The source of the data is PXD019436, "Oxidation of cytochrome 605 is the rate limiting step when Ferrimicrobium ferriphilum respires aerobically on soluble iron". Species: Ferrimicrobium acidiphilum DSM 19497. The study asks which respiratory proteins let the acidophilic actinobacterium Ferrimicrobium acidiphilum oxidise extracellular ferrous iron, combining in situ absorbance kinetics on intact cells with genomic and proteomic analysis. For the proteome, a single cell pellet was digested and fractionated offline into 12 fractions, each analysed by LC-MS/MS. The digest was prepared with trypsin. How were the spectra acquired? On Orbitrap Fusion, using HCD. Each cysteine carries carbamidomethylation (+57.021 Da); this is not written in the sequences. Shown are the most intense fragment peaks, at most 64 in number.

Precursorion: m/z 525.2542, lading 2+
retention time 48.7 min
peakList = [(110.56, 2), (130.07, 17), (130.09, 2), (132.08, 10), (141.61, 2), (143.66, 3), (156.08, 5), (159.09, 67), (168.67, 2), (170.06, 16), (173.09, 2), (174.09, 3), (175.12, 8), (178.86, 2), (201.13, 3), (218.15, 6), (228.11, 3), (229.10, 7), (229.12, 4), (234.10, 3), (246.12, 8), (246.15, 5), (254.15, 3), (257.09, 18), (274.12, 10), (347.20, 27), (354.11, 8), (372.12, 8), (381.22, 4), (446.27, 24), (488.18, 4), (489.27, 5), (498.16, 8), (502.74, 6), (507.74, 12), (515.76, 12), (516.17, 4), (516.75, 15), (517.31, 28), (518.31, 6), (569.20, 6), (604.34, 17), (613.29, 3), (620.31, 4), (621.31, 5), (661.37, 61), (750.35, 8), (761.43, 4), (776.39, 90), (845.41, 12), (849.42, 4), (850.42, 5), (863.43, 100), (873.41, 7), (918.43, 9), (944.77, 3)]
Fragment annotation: y1 at 175.12 | y2 at 246.15 | y3 at 347.20 | y4 at 446.27 | y5 at 517.31 | y6 at 604.34 | y7 at 661.37 | y8 at 776.39 | y9 at 863.43 | b2 at 274.12 | y9-H2O at 845.41 | a2 at 246.12 | parent-NH3++ at 516.75 | internal TA at 173.09 | internal VT at 201.13 | imm(W) at 159.09
Plausible peptides:
  WSDGSAVTAR, near certain, 99%
Molecular formula: C44H68N14O16; Precursor mass error: +0.1 ppm; Share of listed intensity explained: 66%; Taxon: Ferrimicrobium acidiphilum; Observed mass: 1048.494 Da; Order not shown by the fragments: none